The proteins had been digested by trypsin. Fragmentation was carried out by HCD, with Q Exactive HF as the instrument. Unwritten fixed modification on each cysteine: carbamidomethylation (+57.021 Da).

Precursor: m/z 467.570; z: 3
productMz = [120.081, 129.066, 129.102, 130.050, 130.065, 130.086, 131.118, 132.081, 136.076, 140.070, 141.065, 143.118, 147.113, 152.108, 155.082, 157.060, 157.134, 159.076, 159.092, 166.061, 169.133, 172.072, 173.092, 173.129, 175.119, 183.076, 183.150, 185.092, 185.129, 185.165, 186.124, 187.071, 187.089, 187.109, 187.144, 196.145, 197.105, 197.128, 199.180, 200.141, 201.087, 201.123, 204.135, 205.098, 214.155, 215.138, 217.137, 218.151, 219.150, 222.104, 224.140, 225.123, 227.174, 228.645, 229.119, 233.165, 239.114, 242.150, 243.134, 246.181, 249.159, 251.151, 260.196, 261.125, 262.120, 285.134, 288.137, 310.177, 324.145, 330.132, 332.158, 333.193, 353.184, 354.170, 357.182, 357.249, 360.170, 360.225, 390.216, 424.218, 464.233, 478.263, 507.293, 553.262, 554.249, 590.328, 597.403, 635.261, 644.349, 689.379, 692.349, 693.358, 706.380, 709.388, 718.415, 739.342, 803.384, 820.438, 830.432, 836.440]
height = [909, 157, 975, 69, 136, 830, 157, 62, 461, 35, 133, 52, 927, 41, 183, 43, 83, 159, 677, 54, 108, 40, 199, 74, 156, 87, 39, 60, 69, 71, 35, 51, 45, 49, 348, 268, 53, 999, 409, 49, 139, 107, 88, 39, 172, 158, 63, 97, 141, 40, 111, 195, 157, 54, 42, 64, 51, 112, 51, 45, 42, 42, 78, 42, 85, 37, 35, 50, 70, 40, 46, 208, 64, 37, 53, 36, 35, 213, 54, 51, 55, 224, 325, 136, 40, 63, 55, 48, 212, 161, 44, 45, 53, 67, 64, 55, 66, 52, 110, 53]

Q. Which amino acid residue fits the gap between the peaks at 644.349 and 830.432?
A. The residue matching the gap of 186.083 is tryptophan (W), residue mass 186.079.

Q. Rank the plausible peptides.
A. QLEAEWHFGGVK
Est. probability: 99%

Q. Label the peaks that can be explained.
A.
120.081 imm. F
129.102 y1-H2O
130.086 y1-NH3
147.113 y1
152.108 y3 2+
159.092 imm. W
214.155 a2
224.140 b2-H2O
225.123 b2-NH3
242.150 b2
246.181 y2
262.120 FGG internal
330.132 EAE internal
353.184 b3-H2O
354.170 b3-NH3
360.225 y4
424.218 b4-H2O
507.293 y5
553.262 b5-H2O
554.249 b5-NH3
644.349 y6
739.342 b6-H2O
830.432 y7

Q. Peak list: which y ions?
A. y1, y2, y3, y4, y5, y6 and y7.

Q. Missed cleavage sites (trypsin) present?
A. No missed sites.

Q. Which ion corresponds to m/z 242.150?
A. The ion b2 gives the peak at m/z 242.150; it corresponds to the first 2 residues (QL), charge 1+.

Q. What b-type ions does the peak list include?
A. b2.